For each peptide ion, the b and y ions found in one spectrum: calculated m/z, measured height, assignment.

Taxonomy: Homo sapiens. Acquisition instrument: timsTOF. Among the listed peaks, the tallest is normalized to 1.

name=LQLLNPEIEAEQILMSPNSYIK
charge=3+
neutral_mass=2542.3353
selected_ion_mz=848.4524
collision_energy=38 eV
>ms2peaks
242.150, 0.13 b2
260.197, 0.54 y2
355.234, 0.48 b3
404.714, 1.00 y7++
423.260, 0.47 y3
468.318, 0.36 b4
470.234, 0.39 y8++
510.292, 0.17 y4
526.776, 0.54 y9++
582.361, 0.65 b5
583.318, 0.30 y10++
624.335, 0.18 y5
647.347, 0.34 y11++
721.388, 0.13 y6
747.387, 0.22 y13++
808.420, 0.70 y7
808.456, 0.41 b7
811.908, 0.33 y14++
868.450, 0.33 y15++
921.540, 0.60 b8
939.460, 0.88 y8
981.498, 0.29 y17++
1050.583, 0.19 b9
1052.544, 0.22 y9
1121.620, 0.14 b10
1165.629, 0.26 y10
1250.663, 0.24 b11
1293.687, 0.19 y11
1378.721, 0.34 b12
1422.730, 0.22 y12
1491.805, 0.25 b13
$$$$

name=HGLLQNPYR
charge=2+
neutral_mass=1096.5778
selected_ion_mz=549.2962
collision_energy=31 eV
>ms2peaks
308.172, 0.80 b3
421.256, 0.44 b4
435.235, 0.62 y3
549.278, 0.70 y4
549.314, 0.56 b5
663.357, 0.47 b6
677.337, 1.00 y5
790.421, 0.28 y6
903.505, 0.62 y7
960.526, 0.61 y8
$$$$

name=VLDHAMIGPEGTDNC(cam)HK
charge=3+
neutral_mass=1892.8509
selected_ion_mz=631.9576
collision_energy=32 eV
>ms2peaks
279.626, 0.57 y4++
284.172, 0.44 y2
387.664, 0.38 y6++
416.174, 0.87 y7++
419.218, 0.53 b8++
465.246, 0.17 b4
529.222, 0.93 y9++
532.266, 0.38 b10++
536.283, 0.66 b5
557.733, 1.00 y10++
558.245, 0.56 y4
614.275, 0.66 y11++
667.323, 0.77 b6
673.272, 0.21 y5
679.795, 0.55 y12++
774.320, 0.49 y6
780.407, 0.52 b7
783.843, 0.57 y14++
831.341, 0.56 y7
837.429, 0.44 b8
897.898, 0.48 y16++
960.384, 0.65 y8
1057.437, 0.22 y9
1063.524, 0.35 b10
1114.458, 0.38 y10
1227.542, 0.21 y11
1429.620, 0.31 y13
$$$$

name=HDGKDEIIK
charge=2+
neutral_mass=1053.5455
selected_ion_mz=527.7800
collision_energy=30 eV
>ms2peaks
438.210, 0.38 b4
502.324, 0.73 y4
553.237, 0.52 b5
617.350, 0.34 y5
682.279, 0.53 b6
745.445, 0.39 y6
795.363, 0.34 b7
802.467, 0.39 y7
908.447, 1.00 b8
917.494, 0.73 y8
$$$$